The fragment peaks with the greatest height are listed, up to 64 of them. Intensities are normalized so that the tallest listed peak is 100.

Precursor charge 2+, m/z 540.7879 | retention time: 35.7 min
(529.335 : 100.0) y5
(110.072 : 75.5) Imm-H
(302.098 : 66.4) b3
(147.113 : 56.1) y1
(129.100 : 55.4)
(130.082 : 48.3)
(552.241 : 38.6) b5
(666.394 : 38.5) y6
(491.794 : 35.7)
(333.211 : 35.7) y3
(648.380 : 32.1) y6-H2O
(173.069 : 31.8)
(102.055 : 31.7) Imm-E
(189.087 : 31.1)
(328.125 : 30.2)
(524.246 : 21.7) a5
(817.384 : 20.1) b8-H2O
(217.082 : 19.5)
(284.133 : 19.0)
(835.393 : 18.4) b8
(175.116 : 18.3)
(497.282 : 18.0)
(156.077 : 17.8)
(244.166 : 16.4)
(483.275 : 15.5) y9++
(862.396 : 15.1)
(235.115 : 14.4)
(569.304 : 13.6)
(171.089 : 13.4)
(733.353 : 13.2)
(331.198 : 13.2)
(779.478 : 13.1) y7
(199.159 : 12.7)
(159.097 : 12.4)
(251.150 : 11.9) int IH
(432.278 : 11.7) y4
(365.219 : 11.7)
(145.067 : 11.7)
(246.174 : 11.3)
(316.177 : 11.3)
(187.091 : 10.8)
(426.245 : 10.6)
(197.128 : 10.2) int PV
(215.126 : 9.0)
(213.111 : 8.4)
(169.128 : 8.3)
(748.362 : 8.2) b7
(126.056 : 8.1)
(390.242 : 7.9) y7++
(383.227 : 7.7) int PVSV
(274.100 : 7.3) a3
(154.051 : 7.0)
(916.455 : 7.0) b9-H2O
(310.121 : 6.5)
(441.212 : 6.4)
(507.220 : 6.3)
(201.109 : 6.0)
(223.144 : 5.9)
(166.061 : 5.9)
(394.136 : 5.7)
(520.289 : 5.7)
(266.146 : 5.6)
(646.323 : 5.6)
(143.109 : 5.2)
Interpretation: DGEIHPVSVK, 0.99
Matched intensity: 50%
Bond coverage: 8 of 9
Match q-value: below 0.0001
Neutral mass: 1079.561 Da

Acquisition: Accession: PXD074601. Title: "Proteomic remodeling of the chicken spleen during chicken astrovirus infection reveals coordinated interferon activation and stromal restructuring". Source species: Gallus gallus. Sample conditions: strain: specific-pathogen-free White Leghorn; material: spleen; time: 4 days post-infection. Proteolytic enzyme: trypsin. Data were collected on Q Exactive.